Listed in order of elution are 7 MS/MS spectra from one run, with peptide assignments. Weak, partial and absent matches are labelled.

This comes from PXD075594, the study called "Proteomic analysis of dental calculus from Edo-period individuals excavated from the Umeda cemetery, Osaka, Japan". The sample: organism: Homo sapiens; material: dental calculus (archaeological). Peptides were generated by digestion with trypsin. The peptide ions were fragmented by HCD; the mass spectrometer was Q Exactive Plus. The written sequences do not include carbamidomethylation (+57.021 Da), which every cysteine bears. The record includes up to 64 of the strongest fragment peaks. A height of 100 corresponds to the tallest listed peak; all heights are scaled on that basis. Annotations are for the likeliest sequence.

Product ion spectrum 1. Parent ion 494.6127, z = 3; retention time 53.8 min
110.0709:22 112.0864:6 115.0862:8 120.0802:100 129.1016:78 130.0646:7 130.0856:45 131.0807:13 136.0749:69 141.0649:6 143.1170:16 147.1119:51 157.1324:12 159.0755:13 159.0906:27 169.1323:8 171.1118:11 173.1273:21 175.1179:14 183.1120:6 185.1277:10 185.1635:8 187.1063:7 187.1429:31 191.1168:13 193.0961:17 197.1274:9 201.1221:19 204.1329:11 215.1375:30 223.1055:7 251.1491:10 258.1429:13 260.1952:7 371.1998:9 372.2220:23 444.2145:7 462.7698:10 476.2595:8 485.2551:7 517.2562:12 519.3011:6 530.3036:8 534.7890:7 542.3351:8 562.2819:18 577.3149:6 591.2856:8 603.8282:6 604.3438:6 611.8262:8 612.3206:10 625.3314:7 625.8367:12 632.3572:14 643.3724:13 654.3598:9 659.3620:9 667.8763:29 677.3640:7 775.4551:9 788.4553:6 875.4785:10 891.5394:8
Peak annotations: y1 at 147.1119 | y2 at 260.1952 | y8 at 891.5394 | y12^2+ at 667.8763 | b4 at 476.2595 | b5 at 591.2856 | b10^2+ at 562.2819 | y1-18 at 129.1016 | y1-17 at 130.0856 | internal TARN(deam) at 444.2145 | immonium R-17 at 112.0864 | immonium F at 120.0802 | immonium Y at 136.0749
Peptide: FTARN(deam)GGYVRVLK, high
Modified residues: deamidation on N5 | Elemental formula: C67H108N20O18

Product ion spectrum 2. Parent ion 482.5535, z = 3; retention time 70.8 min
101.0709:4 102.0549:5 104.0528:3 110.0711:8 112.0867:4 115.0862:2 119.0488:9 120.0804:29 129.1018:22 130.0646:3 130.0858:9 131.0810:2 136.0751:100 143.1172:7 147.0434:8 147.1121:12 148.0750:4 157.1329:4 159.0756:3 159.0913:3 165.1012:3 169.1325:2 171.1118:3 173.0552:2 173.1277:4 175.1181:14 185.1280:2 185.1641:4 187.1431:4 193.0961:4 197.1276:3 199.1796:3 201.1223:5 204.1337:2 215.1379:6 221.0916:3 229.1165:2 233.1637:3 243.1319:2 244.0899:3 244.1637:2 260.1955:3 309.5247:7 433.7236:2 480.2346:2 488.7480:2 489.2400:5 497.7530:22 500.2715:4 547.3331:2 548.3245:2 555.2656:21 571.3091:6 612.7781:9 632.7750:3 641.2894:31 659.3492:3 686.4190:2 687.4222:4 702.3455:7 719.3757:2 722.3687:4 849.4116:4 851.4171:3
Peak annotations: y1 at 175.1181 | y5 at 719.3757 | y6^2+ at 433.7236 | y7^2+ at 497.7530 | y8^2+ at 555.2656 | y9^2+ at 612.7781 | y10^2+ at 641.2894 | b2 at 221.0916 | y3-17 at 500.2715 | y4-17 at 571.3091 | y5-17 at 702.3455 | y6-17 at 849.4116 | y7-17^2+ at 489.2400 | y10-17^2+ at 632.7750 | a2 at 193.0961 | internal GD at 173.0552 | internal DQ at 244.0899 | immonium Q at 101.0709 | immonium M at 104.0528 | immonium R-17 at 112.0867 | immonium F at 120.0804 | immonium Y at 136.0751 | immonium W at 159.0913
Peptide: YGDDQFMAWRR picked at isotope +1, high
Modified residues: none | Elemental formula: C64H89N19O18S

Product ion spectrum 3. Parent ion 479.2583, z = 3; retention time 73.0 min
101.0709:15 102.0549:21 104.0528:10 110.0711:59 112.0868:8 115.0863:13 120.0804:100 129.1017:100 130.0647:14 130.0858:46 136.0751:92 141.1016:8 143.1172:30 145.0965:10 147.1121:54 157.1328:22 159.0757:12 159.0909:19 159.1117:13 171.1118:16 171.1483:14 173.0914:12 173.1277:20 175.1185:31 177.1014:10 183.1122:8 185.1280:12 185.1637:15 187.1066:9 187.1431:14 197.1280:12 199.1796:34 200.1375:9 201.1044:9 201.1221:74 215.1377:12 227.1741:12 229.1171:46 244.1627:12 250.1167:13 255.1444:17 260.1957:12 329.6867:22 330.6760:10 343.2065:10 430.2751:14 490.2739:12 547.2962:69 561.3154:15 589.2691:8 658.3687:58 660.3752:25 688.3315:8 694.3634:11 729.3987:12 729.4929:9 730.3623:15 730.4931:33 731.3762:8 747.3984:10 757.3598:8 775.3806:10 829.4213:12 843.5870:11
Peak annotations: y1 at 175.1185 | y3 at 343.2065 | y4 at 490.2739 | y5 at 547.2962 | y6 at 660.3752 | y7 at 747.3984 | b5 at 589.2691 | b6 at 688.3315 | b7 at 775.3806 | y2-17 at 255.1444 | y7-18 at 729.3987 | b7-18 at 757.3598 | a2 at 159.0757 | immonium M at 104.0528 | immonium R-17 at 112.0868 | immonium F at 120.0804
Peptide: ADRVM(ox)VSIGFAPR picked at isotope +1, high
Modified residues: oxidation on M5 | Elemental formula: C62H103N19O18S

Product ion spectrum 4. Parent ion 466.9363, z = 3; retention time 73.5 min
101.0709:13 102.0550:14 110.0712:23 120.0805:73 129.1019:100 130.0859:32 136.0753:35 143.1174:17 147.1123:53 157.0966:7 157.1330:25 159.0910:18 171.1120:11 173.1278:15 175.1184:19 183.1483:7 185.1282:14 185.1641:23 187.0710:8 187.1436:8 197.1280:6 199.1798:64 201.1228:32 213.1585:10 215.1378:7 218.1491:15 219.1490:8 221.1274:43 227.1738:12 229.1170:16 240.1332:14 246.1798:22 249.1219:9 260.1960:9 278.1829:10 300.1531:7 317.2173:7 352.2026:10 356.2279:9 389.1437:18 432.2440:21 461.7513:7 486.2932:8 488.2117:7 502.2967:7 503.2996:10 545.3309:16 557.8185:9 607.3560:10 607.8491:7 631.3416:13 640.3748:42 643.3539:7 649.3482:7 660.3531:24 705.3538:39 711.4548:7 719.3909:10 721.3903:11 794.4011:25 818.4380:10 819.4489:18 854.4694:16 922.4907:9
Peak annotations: y1 at 147.1123 | y2 at 246.1798 | y4 at 432.2440 | y5 at 545.3309 | y6 at 660.3531 | y12^2+ at 643.3539 | b2 at 185.1282 | b6 at 640.3748 | b8 at 854.4694 | y1-18 at 129.1019 | y1-17 at 130.0859 | a2 at 157.1330 | internal ELG at 300.1531 | immonium E at 102.0550
Peptide: LARELGVDLGQ(deam)VK, fairly high
Modified residues: deamidation on Q11 | Elemental formula: C61H107N17O20

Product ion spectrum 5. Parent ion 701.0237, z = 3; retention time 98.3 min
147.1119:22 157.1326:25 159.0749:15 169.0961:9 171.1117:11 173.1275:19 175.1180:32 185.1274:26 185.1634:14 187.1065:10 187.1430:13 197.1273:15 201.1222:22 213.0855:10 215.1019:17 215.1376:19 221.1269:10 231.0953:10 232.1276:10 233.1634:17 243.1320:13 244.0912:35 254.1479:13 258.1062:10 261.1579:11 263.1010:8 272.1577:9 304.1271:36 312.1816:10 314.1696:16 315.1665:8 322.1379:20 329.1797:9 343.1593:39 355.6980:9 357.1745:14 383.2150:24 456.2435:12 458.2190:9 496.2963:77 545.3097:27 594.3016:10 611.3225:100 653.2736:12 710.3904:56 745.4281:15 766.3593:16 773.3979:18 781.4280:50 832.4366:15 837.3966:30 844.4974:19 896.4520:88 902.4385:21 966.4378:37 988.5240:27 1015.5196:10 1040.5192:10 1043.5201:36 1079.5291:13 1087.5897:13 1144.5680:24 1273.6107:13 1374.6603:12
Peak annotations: y1 at 175.1180 | y3 at 383.2150 | y4 at 496.2963 | y5 at 611.3225 | y6 at 710.3904 | y6^2+ at 355.6980 | y7 at 781.4280 | y8 at 896.4520 | y9 at 1043.5201 | y10 at 1144.5680 | y11 at 1273.6107 | y12 at 1374.6603 | b2 at 215.1019 | b3 at 343.1593 | b4 at 456.2435 | y5-17 at 594.3016 | b10-18 at 1040.5192 | a2 at 187.1065 | a3 at 315.1665 | internal LA-28 at 157.1326 | internal GT at 159.0749 | internal IG at 171.1117 | internal LA at 185.1274 | internal TL-28 at 187.1430 | internal TL-18 at 197.1273 | internal TE-18 at 213.0855 | internal TL at 215.1376 | internal TE at 231.0953 | internal N(deam)Q at 244.0912 | internal IGT-18 at 254.1479 | internal FD at 263.1010 | internal IGT at 272.1577 | internal N(deam)QI at 357.1745
Peptide: VN(deam)QIGTLTETFDAVDLAHR, high
Modified residues: deamidation on N2 | Elemental formula: C91H145N25O32

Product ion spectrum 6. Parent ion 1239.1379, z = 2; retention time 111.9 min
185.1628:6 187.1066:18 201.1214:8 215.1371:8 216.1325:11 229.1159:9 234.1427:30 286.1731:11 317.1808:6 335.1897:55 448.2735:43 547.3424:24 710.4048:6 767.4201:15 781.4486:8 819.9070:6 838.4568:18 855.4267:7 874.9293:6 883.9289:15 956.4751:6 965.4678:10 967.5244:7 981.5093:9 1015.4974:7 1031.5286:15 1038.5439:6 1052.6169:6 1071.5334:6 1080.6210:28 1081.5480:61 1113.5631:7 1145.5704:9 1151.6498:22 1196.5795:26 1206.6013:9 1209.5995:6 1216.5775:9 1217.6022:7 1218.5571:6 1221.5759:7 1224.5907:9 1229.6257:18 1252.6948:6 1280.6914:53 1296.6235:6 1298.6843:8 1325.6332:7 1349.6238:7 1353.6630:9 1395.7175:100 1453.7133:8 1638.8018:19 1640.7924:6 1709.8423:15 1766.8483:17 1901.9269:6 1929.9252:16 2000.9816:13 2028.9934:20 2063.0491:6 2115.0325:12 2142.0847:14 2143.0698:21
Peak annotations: y2 at 234.1427 | y3 at 335.1897 | y4 at 448.2735 | y5 at 547.3424 | y6 at 710.4048 | y7 at 767.4201 | y8 at 838.4568 | y11 at 1081.5480 | y12 at 1196.5795 | y13 at 1325.6332 | y19^2+ at 1031.5286 | y21^2+ at 1145.5704 | b2 at 187.1066 | b3 at 286.1731 | b7 at 781.4486 | b8 at 967.5244 | b9 at 1080.6210 | b10 at 1151.6498 | b11 at 1280.6914 | b12 at 1395.7175 | b15 at 1638.8018 | b15^2+ at 819.9070 | b16 at 1709.8423 | b16^2+ at 855.4267 | b17 at 1766.8483 | b17^2+ at 883.9289 | b18 at 1929.9252 | b18^2+ at 965.4678 | b19 at 2028.9934 | b20 at 2142.0847 | b20^2+ at 1071.5334 | y2-18 at 216.1325 | y3-18 at 317.1808 | b17-18^2+ at 874.9293 | b18-18^2+ at 956.4751 | b21-17^2+ at 1113.5631 | a9 at 1052.6169 | a11 at 1252.6948 | a18 at 1901.9269 | prec-18^2+ at 1229.6257 | internal VE-28 at 201.1214 | internal IT at 215.1371 | internal VE at 229.1159
Peptide: SVVEPLRWIAEN(deam)GGEAGYVITSK picked at isotope +1, fairly high
Modified residues: deamidation on N12 | Elemental formula: C111H174N28O36

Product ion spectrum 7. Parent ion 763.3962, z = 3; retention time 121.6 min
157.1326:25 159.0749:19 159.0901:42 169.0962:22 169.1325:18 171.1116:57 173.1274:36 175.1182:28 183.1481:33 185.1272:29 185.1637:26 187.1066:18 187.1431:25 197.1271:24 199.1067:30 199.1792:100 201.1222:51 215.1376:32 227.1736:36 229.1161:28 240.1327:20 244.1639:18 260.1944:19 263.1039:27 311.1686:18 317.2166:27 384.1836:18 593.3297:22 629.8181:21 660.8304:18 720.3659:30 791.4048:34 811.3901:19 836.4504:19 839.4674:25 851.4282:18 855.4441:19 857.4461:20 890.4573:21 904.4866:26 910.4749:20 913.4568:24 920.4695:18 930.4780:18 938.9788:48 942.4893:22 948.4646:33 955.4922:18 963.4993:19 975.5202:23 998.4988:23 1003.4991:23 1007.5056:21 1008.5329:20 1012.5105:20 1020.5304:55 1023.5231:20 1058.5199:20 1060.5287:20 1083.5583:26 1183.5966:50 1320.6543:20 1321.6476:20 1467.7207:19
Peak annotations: y1 at 175.1182 | y6 at 720.3659 | y7 at 791.4048 | y8 at 904.4866 | y9 at 975.5202 | b10 at 955.4922 | b11 at 1012.5105 | b12 at 1083.5583
Peptide: SFTGHLLGAAGAVEAIATIEAMR picked at isotope +2, medium